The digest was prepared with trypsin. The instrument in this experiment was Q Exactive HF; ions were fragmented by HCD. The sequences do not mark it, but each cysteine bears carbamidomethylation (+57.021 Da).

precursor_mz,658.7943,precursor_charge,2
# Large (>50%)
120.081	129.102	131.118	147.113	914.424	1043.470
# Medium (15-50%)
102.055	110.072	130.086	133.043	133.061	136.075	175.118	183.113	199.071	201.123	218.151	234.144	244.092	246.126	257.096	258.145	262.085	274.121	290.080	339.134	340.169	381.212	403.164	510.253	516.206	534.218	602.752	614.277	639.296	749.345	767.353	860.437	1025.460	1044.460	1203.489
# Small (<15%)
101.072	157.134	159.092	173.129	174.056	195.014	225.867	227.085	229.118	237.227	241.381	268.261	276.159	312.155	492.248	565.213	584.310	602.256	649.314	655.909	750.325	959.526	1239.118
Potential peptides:
#1 ICEFQEEFSK: 99%
Modifications: only the fixed ones
Precursor error: -1.1 ppm
Backbone bonds with an ion: 9 of 9
Measured neutral mass: 1315.574 Da
Stretches of unproven order: none
Interpreted peaks: Q immonium (101.072) | E immonium (102.055) | F immonium (120.081) | y1-H2O (129.102) | y1-NH3 (130.086) | C(cam) immonium (133.043) | y1 (147.113) | y2 (234.144) | a2 (246.126) | int(CE-CO) (262.085) | b2 (274.121) | int(CE) (290.080) | y3 (381.212) | b3 (403.164) | y4-H2O (492.248) | y4 (510.253) | int(EFQE) (534.218) | y9++ (602.256) | y5 (639.296) | y6-H2O (749.345) | y6-NH3 (750.325) | y6 (767.353) | y7 (914.424) | y8-H2O (1025.460) | y8 (1043.470) | y9 (1203.489)